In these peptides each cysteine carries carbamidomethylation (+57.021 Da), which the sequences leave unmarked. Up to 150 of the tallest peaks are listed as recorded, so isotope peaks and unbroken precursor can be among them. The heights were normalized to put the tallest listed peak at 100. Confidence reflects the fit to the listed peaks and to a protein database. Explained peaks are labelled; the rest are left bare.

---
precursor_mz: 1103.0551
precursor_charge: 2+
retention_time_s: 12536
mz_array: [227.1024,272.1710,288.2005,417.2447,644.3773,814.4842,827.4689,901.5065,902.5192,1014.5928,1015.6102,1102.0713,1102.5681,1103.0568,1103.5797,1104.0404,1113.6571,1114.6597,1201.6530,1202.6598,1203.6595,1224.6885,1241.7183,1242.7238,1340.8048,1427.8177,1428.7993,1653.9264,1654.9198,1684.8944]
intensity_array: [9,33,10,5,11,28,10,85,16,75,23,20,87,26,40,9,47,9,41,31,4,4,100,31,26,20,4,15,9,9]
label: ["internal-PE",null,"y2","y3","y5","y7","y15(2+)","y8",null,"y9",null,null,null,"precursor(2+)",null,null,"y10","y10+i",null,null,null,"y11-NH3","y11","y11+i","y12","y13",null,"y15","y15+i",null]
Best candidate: SYDEGPESVQVLSGLNLELR
Confidence in the match: near certain, 99%
Modifications: none
Elemental formula: C95H153N25O35
Backbone bonds with an ion: 11 of 19
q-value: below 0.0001
Protein match: Lipoprotein-releasing system ATP-binding protein LolD (lolD, Q88KY4)
Precursor neutral mass: 2204.096 Da

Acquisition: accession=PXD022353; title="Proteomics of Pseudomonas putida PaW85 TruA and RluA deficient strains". Taxon: Pseudomonas putida KT2440. The sample: strain: PaW85 (KT2440 isogenic); material: whole cells; genotype: wild type; medium: M9 glucose + casamino acids; time: mid-log phase. Enzyme: trypsin. Run on LTQ Orbitrap XL.